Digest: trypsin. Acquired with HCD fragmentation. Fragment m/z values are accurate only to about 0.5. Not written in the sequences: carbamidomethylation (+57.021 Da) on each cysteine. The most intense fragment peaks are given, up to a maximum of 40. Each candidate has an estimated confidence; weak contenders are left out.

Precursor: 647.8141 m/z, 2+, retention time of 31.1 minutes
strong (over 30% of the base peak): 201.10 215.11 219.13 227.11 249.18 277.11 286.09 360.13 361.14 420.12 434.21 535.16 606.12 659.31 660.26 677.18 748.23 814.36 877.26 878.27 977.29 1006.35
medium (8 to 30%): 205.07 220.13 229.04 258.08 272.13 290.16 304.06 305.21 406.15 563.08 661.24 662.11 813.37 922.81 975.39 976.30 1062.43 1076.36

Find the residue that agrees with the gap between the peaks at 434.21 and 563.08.
For a gap of 128.87, the match is glutamate (E), with residue mass 129.04.

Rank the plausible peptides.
{"MTALSEVEGTEK": 0.99}

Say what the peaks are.
b3-H2O 286.09
b2-H2O 215.11
y4 434.21
b3 304.06
y10 1062.43
a2 205.07
y2-H2O 258.08
y5 563.08